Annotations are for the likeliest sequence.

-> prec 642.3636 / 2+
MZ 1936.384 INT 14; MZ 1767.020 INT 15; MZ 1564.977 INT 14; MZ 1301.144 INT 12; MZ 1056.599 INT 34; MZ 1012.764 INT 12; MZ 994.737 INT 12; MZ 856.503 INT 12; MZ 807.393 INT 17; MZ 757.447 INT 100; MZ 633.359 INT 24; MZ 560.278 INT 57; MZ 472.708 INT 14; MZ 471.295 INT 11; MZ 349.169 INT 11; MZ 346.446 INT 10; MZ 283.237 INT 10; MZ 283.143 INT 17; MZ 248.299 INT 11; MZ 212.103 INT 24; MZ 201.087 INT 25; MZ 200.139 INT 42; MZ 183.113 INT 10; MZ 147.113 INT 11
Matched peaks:
147.11	y1 +K
349.17	y3 +SD
757.45	y7
856.50	y8 +V
1056.60	y10 +AE
200.14	a2
633.36	p-H2O++
201.09	int(AE)
Possible peptides:
- QVAEVPLVVSDK, 90%
Formula: C57H98N14O19
Calculated mass: 1282.7133 Da
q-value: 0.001
Protein's organism: Caenorhabditis elegans
Neutral mass: 1282.713 Da

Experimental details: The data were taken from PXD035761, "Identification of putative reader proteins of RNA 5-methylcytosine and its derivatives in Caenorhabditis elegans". Biological source: Caenorhabditis elegans. Recorded for this sample: material: whole worm lysate, RNA bait pulldown; time: gravid adult; medium: NGM plates with E. coli HB101. Protease: trypsin. Instrument of acquisition: Q Exactive. Charge deconvolution was applied to those fragments whose charge was readable.